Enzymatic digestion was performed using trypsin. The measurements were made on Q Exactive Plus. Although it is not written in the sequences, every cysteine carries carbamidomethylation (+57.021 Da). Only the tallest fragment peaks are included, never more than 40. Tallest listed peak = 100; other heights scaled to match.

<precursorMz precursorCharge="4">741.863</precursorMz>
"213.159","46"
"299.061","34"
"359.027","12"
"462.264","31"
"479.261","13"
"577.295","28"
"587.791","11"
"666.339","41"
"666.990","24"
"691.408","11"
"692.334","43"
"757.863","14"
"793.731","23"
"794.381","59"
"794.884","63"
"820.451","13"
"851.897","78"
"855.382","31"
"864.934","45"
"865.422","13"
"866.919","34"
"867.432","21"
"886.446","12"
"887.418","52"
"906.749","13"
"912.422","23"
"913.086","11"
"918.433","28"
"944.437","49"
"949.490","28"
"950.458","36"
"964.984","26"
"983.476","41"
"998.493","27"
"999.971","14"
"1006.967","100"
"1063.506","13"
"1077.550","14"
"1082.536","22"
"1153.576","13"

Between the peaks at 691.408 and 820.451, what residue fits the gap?
The gap is 129.043, which matches glutamate (E), residue mass 129.043.

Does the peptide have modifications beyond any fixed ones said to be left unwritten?
No modification to report.

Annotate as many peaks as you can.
[(213.16, "b2"), (462.26, "y4"), (479.26, "internal-LIDH"), (577.30, "y5"), (587.79, "b10-NH3++"), (691.41, "b6"), (692.33, "y12++"), (794.38, "y14++"), (794.88, "y14++ isotope"), (820.45, "b7"), (851.90, "y15++"), (855.38, "y7"), (887.42, "y16++"), (944.44, "y17++"), (949.49, "b8"), (983.48, "y8"), (1077.55, "b9"), (1082.54, "y9"), (1153.58, "y10")]

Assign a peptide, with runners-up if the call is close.
VLIDHIEEQNADGFTEAVKDYDSISR - 99%

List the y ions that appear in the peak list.
y4, y5, y7, y8, y9, y10, y12, y14, y15, y16 and y17.

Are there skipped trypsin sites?
Cleavage was missed after K19, for a total of 1.